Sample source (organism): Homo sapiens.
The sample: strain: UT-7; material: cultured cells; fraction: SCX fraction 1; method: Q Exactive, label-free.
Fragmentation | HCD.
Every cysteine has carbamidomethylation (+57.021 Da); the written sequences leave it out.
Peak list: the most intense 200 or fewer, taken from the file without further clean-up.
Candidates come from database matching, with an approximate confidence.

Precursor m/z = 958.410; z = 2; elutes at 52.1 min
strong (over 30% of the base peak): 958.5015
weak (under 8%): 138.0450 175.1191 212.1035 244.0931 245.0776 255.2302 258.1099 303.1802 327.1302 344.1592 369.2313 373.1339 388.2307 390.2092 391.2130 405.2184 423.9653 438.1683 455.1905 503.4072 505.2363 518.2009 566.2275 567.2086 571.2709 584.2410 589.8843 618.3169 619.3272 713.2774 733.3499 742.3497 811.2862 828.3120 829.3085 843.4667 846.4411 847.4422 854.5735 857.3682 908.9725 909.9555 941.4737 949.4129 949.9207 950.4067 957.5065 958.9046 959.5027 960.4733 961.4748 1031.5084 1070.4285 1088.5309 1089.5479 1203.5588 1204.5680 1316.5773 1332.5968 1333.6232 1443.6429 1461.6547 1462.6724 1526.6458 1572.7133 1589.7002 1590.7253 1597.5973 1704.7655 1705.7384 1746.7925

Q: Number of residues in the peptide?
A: Number of residues: 17.

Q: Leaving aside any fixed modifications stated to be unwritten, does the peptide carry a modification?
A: Nope.

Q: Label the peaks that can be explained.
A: {"175.1191": "y1 +R", "303.1802": "y2 +Q", "390.2092": "y3 +S", "505.2363": "y4 +D", "618.3169": "y5 +L", "733.3499": "y6 +D", "846.4411": "y7 +I", "960.4733": "y8 +N", "1031.5084": "y9 +A", "1088.5309": "y10 +G", "1203.5588": "y11 +D", "1332.5968": "y12 +E", "1461.6547": "y13 +E", "1589.7002": "y14 +Q", "1704.7655": "y15 +D", "212.1035": "b2 +PN", "327.1302": "b3 +D", "455.1905": "b4 +Q", "584.2410": "b5 +E", "713.2774": "b6 +E", "828.3120": "b7 +D", "1526.6458": "b14", "1443.6429": "y13-H2O", "438.1683": "b4-NH3", "566.2275": "b5-H2O", "567.2086": "b5-NH3", "811.2862": "b7-NH3", "949.4129": "precursor-H2O^2", "949.9207": "precursor-NH3^2", "244.0931": "internal DQ", "245.0776": "internal ED", "258.1099": "internal QE", "373.1339": "internal DQE", "391.2130": "y3 iso1", "829.3085": "b7 iso1", "847.4422": "y7 iso1", "961.4748": "y8 iso1", "1204.5680": "y11 iso1"}

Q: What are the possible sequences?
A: PNDQEEDGANIDLDSQR (prob. 90%)

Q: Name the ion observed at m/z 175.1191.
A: m/z 175.1191 is labelled y1, which refers to the last residue (R), charge 1+.